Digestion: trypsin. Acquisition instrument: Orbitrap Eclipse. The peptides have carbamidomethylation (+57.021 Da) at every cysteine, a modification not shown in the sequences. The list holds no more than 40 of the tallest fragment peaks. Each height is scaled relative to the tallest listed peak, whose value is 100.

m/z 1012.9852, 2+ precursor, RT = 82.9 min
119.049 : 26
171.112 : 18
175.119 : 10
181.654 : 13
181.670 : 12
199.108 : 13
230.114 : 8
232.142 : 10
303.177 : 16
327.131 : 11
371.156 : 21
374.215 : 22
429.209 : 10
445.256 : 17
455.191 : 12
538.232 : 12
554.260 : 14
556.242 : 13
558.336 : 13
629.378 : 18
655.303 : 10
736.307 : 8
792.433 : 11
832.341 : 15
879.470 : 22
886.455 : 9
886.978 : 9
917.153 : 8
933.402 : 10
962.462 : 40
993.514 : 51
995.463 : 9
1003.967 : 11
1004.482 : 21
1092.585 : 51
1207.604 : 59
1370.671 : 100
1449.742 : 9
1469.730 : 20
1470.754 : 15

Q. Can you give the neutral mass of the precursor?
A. 2023.956 Da [(m/z − 1.00728) × 2].

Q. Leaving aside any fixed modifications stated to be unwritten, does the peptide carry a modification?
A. Yes. Reportable: deamidation on N4.

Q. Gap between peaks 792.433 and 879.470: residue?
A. Difference 87.037, in line with serine (S) (residue mass 87.032).

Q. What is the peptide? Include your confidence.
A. TPGN(deam)GQVYDVNSYALAAAGR [high]

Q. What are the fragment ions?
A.
| m/z | ion |
|---|---|
| 1370.671 | y13 |
| 1207.604 | y12 |
| 1092.585 | y11 |
| 993.514 | y10 |
| 962.462 | y19 2+ |
| 879.470 | y9 |
| 374.215 | y4 |
| 371.156 | b4 |
| 1004.482 | precursor-NH3 2+ |
| 1469.730 | y14 |
| 171.112 | a2 |
| 629.378 | y7 |
| 445.256 | y5 |
| 303.177 | y3 |
| 554.260 | int. PGN(deam)GQV |
| 558.336 | y6 |
| 556.242 | b6 |
| 199.108 | b2 |
| 455.191 | int. PGN(deam)GQ |
| 538.232 | b6-H2O |
| 792.433 | y8 |
| 327.131 | int. PGN(deam)G |
| 1003.967 | precursor-H2O 2+ |
| 933.402 | b9 |
| 232.142 | y2 |
| 655.303 | b7 |
| 175.119 | y1 |

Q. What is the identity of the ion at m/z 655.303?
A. Peak at m/z 655.303, assigned b7: the first 7 residues (TPGNGQV), charge 1+.

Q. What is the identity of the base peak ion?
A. At m/z 1370.671: y13, corresponding to the last 13 residues (YDVNSYALAAAGR), charge 1+.

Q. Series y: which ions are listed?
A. y1, y2, y3, y4, y5, y6, y7, y8, y9, y10, y11, y12, y13, y14 and y19.